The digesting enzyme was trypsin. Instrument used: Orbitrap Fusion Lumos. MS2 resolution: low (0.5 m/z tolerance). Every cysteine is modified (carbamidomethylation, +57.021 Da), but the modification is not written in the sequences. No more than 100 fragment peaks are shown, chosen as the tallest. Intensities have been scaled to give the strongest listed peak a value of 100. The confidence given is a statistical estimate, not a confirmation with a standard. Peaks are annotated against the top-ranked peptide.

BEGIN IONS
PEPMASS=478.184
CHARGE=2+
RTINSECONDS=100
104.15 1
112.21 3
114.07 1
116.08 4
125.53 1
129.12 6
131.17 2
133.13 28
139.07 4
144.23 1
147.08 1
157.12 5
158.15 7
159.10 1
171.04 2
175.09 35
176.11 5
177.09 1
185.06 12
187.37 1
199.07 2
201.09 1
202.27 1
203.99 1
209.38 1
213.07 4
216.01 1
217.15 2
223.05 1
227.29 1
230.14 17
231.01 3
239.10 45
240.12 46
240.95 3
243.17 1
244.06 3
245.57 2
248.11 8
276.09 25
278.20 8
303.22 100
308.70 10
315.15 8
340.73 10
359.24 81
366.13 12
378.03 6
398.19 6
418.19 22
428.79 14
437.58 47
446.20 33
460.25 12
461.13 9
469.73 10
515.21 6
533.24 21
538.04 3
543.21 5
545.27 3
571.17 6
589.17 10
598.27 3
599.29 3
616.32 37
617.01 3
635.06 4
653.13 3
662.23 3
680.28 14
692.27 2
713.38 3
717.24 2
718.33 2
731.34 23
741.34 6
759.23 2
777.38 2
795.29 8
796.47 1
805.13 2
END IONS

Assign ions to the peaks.
| m/z | ion |
|---|---|
| 175.09 | y1 |
| 303.22 | y2 |
| 418.19 | y3 |
| 533.24 | y4 |
| 680.28 | y5 |
| 340.73 | y5^2 |
| 795.29 | y6 |
| 398.19 | y6^2 |
| 276.09 | b2 |
| 538.04 | b4 |
| 653.13 | b5 |
| 157.12 | y1-H2O |
| 158.15 | y1-NH3 |
| 515.21 | y4-H2O |
| 662.23 | y5-H2O |
| 635.06 | b5-H2O |
| 133.13 | a1 |
| 248.11 | a2 |
| 796.47 | y6+i |

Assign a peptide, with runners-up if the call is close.
CDM[+15.9949]DDKR
Estimated probability: 99%